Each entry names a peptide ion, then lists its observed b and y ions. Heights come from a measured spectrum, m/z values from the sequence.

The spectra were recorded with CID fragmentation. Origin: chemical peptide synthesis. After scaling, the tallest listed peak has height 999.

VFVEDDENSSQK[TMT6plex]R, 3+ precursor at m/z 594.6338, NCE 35
175.119   10 = y1; 247.144   150 = b2
330.721   10 = y3++; 346.213   50 = b3
374.237   10 = y4++; 475.255   50 = b4
532.377   10 = y2; 539.296   30 = y7++
654.323   200 = y9++; 660.435   10 = y3
718.844   310 = y10++; 768.379   999 = y11++
804.391   40 = b12++; 834.500   10 = y5
841.913   60 = y12++

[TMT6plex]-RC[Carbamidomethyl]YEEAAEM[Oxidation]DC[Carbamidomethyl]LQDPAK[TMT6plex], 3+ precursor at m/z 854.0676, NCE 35
376.276   122 = y1; 386.271   12 = b1
419.708   24 = b4++; 447.313   37 = y2
484.229   24 = b5++; 519.747   24 = b6++
544.366   840 = y3; 546.302   49 = b2
555.266   24 = b7++; 619.787   61 = b8++
659.393   134 = y4; 661.818   24 = y9++
693.305   37 = b9++; 709.365   12 = b3
750.818   171 = b10++; 787.451   97 = y5
797.376   85 = y12++; 830.834   73 = b11++
838.408   24 = b4; 887.376   73 = b12++
900.535   37 = y6; 951.405   171 = b13++
967.451   24 = b5; 1008.919   999 = b14++
1038.488   24 = b6; 1060.566   97 = y7
1092.964   24 = b16++; 1109.525   24 = b7
1175.593   24 = y8; 1238.567   24 = b8
1322.628   12 = y9

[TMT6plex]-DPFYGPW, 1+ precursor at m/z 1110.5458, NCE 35
345.197   250 = b1; 359.171   30 = y3
442.250   40 = b2; 522.235   70 = y4
589.318   390 = b3; 669.303   10 = y5
752.382   999 = b4; 766.356   889 = y6
809.403   969 = b5; 906.456   250 = b6

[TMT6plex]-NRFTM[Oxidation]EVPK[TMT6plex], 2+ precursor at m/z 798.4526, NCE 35
473.328   999 = y2; 572.397   200 = y3
1024.508   400 = b6; 1123.577   799 = b7

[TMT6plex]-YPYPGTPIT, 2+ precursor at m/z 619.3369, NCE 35
330.202   460 = y3; 393.234   30 = b1
431.250   20 = y4; 488.271   20 = y5
490.286   30 = b2; 585.324   869 = y6
653.350   999 = b3; 807.424   20 = b5
845.440   30 = y8; 908.472   879 = b6

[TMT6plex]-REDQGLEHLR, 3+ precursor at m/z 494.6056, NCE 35
175.119   70 = y1; 193.639   20 = b1++
258.161   40 = b2++; 288.203   30 = y2
315.674   999 = b3++; 334.198   10 = y5++
362.709   20 = y6++; 379.703   50 = b4++
386.271   20 = b1; 408.214   50 = b5++
425.262   120 = y3; 426.738   20 = y7++
464.756   70 = b6++; 484.251   20 = y8++
515.314   40 = b2; 529.277   160 = b7++
554.305   70 = y4; 597.807   290 = b8++
630.341   40 = b3; 654.349   150 = b9++
667.389   30 = y5; 724.410   50 = y6
852.469   250 = y7; 1057.548   10 = b7

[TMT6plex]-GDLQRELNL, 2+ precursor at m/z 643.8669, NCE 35
246.145   13 = y2; 287.192   27 = b1
386.719   13 = y6++; 400.235   93 = b5++
402.219   280 = b2; 443.261   40 = y7++
464.756   146 = b6++; 515.303   146 = b3
521.298   186 = b7++; 578.320   999 = b8++
772.431   27 = y6; 799.462   13 = b5
885.515   253 = y7; 928.505   13 = b6
1000.542   40 = y8; 1041.589   40 = b7

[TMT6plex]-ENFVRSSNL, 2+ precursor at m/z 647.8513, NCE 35
359.213   151 = b1; 438.250   212 = b5++
473.256   182 = b2; 481.766   61 = b6++
525.282   61 = b7++; 576.310   61 = y5
582.304   999 = b8++; 620.324   182 = b3
675.378   61 = y6; 719.393   242 = b4
822.447   61 = y7; 936.490   212 = y8

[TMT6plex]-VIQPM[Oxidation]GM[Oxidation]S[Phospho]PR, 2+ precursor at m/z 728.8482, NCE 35
272.172   999 = y2; 329.239   290 = b1
395.635   10 = y6++; 439.170   40 = y3
442.323   310 = b2; 444.161   60 = y7++
564.732   30 = y9++; 570.381   799 = b3
586.206   100 = y4; 643.227   450 = y5
667.434   100 = b4; 790.262   80 = y6
814.469   130 = b5; 871.491   80 = b6
887.315   410 = y7; 1015.374   60 = y8
1018.526   70 = b7; 1128.458   160 = y9
1185.525   110 = b8; 1282.577   50 = b9

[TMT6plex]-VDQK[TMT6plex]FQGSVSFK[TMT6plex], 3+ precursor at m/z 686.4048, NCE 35
329.239   80 = b1; 376.276   120 = y1
444.266   519 = b2; 465.295   70 = b4++
523.344   130 = y2; 538.829   190 = b5++
572.324   40 = b3; 602.858   260 = b6++
610.376   360 = y3; 631.369   120 = b7++
674.885   100 = b8++; 709.445   130 = y4
724.419   190 = b9++; 743.445   100 = y9++
767.935   190 = b10++; 796.477   90 = y5
807.474   999 = y10++; 841.469   40 = b11++
853.498   270 = y6; 864.988   370 = y11++
929.582   10 = b4; 981.557   70 = y7
1076.651   20 = b5; 1128.625   50 = y8
1204.709   10 = b6; 1447.831   10 = b9